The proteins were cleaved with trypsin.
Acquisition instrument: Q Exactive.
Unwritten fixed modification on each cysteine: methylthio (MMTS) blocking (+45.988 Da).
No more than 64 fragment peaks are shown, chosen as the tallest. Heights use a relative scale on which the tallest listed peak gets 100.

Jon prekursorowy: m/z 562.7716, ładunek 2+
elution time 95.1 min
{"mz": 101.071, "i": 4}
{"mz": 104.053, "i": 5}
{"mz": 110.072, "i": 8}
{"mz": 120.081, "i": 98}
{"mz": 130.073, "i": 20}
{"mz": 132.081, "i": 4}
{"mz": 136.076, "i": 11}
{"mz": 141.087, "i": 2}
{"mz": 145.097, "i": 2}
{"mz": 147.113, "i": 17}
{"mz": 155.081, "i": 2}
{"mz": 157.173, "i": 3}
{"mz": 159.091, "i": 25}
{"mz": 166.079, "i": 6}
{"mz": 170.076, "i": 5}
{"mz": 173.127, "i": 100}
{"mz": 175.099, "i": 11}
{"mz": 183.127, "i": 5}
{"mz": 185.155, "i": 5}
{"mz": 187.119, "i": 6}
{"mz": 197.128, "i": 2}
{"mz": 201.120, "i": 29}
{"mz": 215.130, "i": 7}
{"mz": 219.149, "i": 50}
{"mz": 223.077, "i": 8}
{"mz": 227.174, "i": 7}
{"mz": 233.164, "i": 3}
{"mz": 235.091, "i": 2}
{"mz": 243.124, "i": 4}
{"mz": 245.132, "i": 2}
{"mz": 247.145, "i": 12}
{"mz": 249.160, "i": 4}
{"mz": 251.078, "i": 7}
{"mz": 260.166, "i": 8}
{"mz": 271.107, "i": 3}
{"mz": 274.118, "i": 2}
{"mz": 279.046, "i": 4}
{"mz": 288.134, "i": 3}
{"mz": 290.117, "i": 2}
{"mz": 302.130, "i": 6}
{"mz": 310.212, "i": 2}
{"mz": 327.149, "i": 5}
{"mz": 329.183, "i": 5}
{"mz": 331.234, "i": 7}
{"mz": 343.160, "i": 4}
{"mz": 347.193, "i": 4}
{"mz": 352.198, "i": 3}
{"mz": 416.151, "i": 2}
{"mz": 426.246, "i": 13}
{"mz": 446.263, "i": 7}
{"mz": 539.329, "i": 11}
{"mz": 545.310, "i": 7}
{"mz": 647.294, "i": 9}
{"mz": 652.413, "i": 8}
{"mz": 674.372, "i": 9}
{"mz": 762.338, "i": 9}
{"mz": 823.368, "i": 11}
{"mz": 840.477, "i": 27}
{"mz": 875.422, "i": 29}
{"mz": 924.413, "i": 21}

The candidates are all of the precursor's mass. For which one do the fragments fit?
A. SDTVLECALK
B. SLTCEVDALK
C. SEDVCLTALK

B, which is SLTCEVDALK. Count the b and y ions that match: 2 for A, 7 for B and 2 for C.

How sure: very strong, 99%
Explained peaks:
147.113,y1
173.127,a2
201.120,b2
331.234,y3
446.263,y4
674.372,y6
823.368,y7
924.413,y8